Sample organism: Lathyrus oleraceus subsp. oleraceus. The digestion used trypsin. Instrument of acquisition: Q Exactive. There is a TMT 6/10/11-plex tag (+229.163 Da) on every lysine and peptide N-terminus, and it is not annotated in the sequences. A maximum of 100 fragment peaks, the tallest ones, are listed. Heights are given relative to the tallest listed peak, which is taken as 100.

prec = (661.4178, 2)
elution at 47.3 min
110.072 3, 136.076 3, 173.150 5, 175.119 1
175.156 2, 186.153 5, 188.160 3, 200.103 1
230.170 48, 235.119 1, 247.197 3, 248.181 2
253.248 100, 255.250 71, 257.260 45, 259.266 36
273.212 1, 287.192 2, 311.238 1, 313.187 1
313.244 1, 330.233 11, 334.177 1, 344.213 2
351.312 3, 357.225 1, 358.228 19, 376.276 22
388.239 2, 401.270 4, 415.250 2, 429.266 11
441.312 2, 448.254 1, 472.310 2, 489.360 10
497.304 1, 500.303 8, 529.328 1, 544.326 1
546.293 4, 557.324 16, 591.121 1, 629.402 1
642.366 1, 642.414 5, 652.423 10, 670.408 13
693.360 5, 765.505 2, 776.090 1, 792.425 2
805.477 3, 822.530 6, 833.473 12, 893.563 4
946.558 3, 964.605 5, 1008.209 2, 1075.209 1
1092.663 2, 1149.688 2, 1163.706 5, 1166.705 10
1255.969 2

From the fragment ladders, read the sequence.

The precursor ion (m/z 661.4178, charge 2+) has a neutral mass of 1320.821 Da.

Reading the y ions from the C-terminus, with water plus a proton (19.018) as the start:
y1 376.276: +357.258 = K(+229.16)
y2 489.360: +113.084 = L/I
y3 652.423: +163.063 = Y
y4 765.505: +113.082 = L/I
y5 822.530: +57.025 = G
y6 893.563: +71.033 = A
y7 964.605: +71.042 = A
Subtract the last y ion from the whole peptide (MH+): 357.22 = Q with the terminal +229.16

Take a proton (1.007) as the start and read the b series from the N-terminus:
b1 358.228: +357.221 = Q with the terminal +229.16
b2 429.266: +71.038 = A
b3 500.303: +71.037 = A
b4 557.324: +57.021 = G
b5 670.408: +113.084 = L/I
b6 833.473: +163.065 = Y
b7 946.558: +113.085 = L/I
MH+ less water exceeds the last b ion by 357.26, corresponding to K(+229.16)

matched_peptide = QAAGLYLK; calculated_mass = 1320.817 Da. Telling L from I takes more than these masses.

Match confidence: 99%
Peaks accounted for: {"immonium Y": 136.076, "internal AAG": 200.103, "whole tag": 230.170, "internal AAGL": 313.187, "a_1": 330.233, "internal GLY": 334.177, "b_1": 358.228, "y_1": 376.276, "a_2": 401.270, "b_2": 429.266, "a_3": 472.310, "y_2": 489.360, "b_3": 500.303, "a_4": 529.328, "b_4": 557.324, "a_5": 642.414, "y_3": 652.423, "b_5": 670.408, "y_4": 765.505, "a_6": 805.477, "y_5": 822.530, "b_6": 833.473, "y_6": 893.563, "b_7": 946.558, "y_7": 964.605}